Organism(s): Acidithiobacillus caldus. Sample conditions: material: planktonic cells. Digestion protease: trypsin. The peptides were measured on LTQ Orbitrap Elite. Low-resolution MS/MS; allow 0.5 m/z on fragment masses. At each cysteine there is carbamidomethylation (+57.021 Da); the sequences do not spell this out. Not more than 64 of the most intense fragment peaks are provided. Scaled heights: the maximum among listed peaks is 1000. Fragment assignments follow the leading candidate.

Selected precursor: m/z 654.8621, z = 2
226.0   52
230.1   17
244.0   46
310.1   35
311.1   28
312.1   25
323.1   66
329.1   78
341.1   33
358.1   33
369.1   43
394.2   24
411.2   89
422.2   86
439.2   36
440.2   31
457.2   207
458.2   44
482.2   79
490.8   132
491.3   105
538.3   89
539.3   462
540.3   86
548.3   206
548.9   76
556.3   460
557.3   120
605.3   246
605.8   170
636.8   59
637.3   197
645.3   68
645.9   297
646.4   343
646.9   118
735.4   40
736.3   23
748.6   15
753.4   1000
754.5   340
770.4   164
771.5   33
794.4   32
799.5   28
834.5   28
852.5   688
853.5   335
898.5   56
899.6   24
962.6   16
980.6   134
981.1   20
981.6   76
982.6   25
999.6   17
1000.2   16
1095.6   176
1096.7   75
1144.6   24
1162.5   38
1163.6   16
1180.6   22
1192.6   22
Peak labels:
  310.1 y_2
  411.2 y_3
  482.2 y_4
  539.3 y_5
  753.4 y_7
  852.5 y_8
  980.6 y_9
  490.8 y_9(2+)
  1095.6 y_10
  548.3 y_10(2+)
  605.3 y_11(2+)
  329.1 b_3
  457.2 b_4
  556.3 b_5
  770.4 b_7
  898.5 b_9
  999.6 b_10
  1162.5 b_11
  394.2 y_3-NH3
  735.4 y_7-H2O
  834.5 y_8-H2O
  962.6 y_9-H2O
  1192.6 y_11-NH3
  439.2 b_4-H2O
  538.3 b_5-H2O
  1144.6 b_11-H2O
  799.5 a_8
  645.9 prec-H2O(2+)
  458.2 b_4 iso1
  540.3 y_5 iso1
  557.3 b_5 iso1
  754.5 y_7 iso1
  771.5 b_7 iso1
  853.5 y_8 iso1
  899.6 b_9 iso1
  1096.7 y_10 iso1
  1163.6 b_11 iso1
Proposed peptide: VNDKVTLGATYK
ID confidence: 0.99
Other possibilities: n/a
Modified residues: none
Calculated monoisotopic mass: 1307.7085 Da
Error: +0.9 ppm
Share of listed intensity explained: 77%